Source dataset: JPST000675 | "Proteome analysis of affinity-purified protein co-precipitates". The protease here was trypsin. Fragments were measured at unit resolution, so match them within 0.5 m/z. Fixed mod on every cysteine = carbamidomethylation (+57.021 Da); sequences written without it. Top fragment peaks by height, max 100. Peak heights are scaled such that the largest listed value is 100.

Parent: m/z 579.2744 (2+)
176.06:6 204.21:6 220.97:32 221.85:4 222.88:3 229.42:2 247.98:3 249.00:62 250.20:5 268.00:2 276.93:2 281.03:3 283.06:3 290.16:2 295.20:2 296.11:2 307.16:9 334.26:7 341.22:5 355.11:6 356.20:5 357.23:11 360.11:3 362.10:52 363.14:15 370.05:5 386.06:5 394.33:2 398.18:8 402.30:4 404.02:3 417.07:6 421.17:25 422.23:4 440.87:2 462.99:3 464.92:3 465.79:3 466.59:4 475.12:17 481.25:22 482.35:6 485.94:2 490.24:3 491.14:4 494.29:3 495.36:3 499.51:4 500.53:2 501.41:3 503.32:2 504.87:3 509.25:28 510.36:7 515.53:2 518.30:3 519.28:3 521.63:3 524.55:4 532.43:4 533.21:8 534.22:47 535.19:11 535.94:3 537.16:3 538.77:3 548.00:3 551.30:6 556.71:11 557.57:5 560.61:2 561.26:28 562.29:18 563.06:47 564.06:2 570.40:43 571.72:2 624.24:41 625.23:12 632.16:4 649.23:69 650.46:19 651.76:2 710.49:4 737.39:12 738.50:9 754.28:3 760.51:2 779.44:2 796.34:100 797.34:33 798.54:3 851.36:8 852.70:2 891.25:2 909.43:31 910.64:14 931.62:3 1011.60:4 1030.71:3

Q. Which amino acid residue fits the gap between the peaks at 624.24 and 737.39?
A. The step is 113.15; leucine or isoleucine (L/I) has residue mass 113.08 and matches it.

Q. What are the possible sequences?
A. (-17.03)-QHLFDLNCK
Assignment confidence: 99%

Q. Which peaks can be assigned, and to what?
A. y2 = 307.16, y3 = 421.17, y4 = 534.22, y5 = 649.23, y6 = 796.34, y7 = 909.43, b2 = 249.00, b3 = 362.10, b4 = 509.25, b5 = 624.24, b6 = 737.39, b7 = 851.36, a2 = 220.97, a4 = 481.25, p-H2O^2+ = 570.40, b3 13C = 363.14, y3 13C = 422.23, b4 13C = 510.36, y4 13C = 535.19, b5 13C = 625.23, y6 13C = 797.34